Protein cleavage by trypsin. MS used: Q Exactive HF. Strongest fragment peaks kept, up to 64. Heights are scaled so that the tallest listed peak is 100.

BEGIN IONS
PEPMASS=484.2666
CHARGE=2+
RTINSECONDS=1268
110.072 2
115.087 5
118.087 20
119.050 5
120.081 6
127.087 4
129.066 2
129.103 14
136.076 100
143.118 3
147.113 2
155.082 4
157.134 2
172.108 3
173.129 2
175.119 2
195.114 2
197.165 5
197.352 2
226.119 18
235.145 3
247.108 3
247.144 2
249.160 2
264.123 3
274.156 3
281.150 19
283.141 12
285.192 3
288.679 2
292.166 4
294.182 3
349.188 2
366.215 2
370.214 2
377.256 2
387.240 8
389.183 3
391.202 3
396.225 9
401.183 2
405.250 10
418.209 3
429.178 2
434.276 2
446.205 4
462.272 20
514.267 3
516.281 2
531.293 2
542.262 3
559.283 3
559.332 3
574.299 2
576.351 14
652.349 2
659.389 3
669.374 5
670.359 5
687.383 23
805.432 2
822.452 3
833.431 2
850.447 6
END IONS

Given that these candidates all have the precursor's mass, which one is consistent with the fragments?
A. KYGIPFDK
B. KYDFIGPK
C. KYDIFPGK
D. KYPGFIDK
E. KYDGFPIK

Candidate A: KYGIPFDK. Count the b and y ions that match: 4 for A, 2 for B, 2 for C, 2 for D and 2 for E.

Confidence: strong
Fragment annotation:
F immonium 120.081
y1-H2O 129.103
Y immonium 136.076
y1 147.113
b2-H2O 274.156
b2 292.166
b3 349.188
y3-H2O 391.202
a4 434.276
b4 462.272